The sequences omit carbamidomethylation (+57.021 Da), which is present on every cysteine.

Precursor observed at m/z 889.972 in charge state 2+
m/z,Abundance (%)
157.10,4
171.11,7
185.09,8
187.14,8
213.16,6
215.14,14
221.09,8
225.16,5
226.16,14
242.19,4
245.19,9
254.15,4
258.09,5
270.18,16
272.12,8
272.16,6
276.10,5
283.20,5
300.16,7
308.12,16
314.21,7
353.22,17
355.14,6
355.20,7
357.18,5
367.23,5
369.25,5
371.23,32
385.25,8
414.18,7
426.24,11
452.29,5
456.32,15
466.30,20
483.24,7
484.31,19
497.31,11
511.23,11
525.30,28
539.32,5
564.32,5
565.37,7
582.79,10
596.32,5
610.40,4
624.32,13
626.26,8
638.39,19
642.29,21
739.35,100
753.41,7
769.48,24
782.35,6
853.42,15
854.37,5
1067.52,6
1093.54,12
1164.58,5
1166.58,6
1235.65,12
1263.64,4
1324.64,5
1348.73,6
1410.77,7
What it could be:
- GVDPPCGVLDPKEAVLL | 90%
Modifications: only the fixed ones
Calculated mass: 1777.9284 Da
Matched intensity: 9%
Bonds covered: 7 of 16
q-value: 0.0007
Ions assigned:
769.48	y7
245.19	y2
272.12	b3
626.26	b6
1410.77	y13
782.35	b8
157.10	b2

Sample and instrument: Origin (species): Caenorhabditis elegans. Sample details: strain: syp-4::ha(ie29); gfp::cosa-1(meIs8); genotype: HA-tagged SYP-4, GFP-tagged COSA-1; material: meiotic nuclei from germline; time: young adult (48 hours after L1); medium: peptone-enriched nematode growth medium with E. coli OP50; treatment: bait: anti-HA antibody (SYP-4::HA); extract: anti-HA immunoprecipitation, in-gel digestion. Digestion protease: chymotrypsin.